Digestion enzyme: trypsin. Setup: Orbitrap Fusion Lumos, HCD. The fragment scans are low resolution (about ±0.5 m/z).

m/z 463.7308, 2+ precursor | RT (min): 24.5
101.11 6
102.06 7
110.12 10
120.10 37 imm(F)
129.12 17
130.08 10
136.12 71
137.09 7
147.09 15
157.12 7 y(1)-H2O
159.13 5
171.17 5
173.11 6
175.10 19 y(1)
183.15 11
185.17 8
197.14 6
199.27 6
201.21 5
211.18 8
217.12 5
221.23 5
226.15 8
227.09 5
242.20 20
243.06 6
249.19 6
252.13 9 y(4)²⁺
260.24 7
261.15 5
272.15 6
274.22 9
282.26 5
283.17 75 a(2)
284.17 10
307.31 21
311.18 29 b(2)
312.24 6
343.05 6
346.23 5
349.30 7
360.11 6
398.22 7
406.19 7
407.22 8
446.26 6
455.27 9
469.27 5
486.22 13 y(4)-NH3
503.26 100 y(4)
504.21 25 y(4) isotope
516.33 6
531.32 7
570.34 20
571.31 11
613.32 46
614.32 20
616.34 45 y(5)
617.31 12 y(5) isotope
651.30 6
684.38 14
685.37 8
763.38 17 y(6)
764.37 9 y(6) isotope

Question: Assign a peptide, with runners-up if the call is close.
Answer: YFIPQCR
Confidence in the match: 0.98

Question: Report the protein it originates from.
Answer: Retinoic acid early-inducible protein 1-epsilon (Raet1e, Q9CZQ6), residues 183 to 189.

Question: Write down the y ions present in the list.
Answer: y1, y4, y5 and y6.

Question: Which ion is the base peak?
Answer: The signal at m/z 503.26 is annotated y(4): the last 4 residues (PQCR), charge 1+.